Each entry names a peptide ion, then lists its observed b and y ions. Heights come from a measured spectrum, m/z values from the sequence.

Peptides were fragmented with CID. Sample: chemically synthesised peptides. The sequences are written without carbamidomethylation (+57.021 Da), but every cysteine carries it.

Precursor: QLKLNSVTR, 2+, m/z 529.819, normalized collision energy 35
409.248 100 y7(2+)
576.310 100 y5
689.394 100 y6
817.489 100 y7

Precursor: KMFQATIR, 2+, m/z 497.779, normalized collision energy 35
175.119 6 y1
260.143 7 b2
288.203 2 y2
368.211 1 y6(2+)
389.251 11 y3
407.211 4 b3
433.731 2 y7(2+)
460.288 16 y4
588.346 22 y5
606.307 2 b5
707.354 1 b6
735.415 100 y6
820.439 6 b7
866.455 100 y7

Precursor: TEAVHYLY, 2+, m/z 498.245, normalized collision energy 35
182.081 41 y1
231.098 31 b2
295.165 5 y2
302.135 7 b3
351.166 5 b6(2+)
401.203 3 b4
407.708 21 b7(2+)
458.229 4 y3
538.262 5 b5
595.287 10 y4
694.356 8 y5
701.325 10 b6
765.393 70 y6
814.409 100 b7
894.436 2 y7